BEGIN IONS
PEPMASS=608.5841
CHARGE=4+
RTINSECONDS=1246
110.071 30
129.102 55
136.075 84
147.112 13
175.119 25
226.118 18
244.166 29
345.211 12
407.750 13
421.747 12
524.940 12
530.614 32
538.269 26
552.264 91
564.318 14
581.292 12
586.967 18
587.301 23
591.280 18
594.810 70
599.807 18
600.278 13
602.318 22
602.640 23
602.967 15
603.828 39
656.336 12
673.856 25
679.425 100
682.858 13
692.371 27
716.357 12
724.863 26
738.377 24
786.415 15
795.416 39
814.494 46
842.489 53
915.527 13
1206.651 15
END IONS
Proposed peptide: VLRPVNYPQGTPGHGSVVVETPK (high)
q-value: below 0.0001 | Protein: Metallophosphoesterase (Amuc_0072, B2ULC8) | Neutral mass: 2430.307 Da
Peak annotations:
110.071  imm H
129.102  y_1-H2O
136.075  imm Y
147.112  y_1
226.118  internal PQ
244.166  y_2
345.211  y_3
421.747  b_7^2
530.614  y_16^3
603.828  y_12^2
673.856  y_14-H2O^2
679.425  b_6
682.858  y_14^2
738.377  y_15-NH3^2
786.415  y_16-H2O^2
795.416  y_16^2
814.494  a_7
842.489  b_7
915.527  y_9
1206.651  y_12

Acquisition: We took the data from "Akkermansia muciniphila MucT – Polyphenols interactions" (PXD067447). Taxonomy: Akkermansia muciniphila ATCC BAA-835. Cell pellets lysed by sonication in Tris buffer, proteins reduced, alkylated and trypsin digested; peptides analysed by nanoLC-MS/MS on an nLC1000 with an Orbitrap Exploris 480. The sample: strain: MucT (ATCC BAA-835); material: cells; medium: basal medium; treatment: vehicle control; time: 21 h. The peptides result from digestion with trypsin. Instrument used: Orbitrap Exploris 480. Fragmentation used: HCD.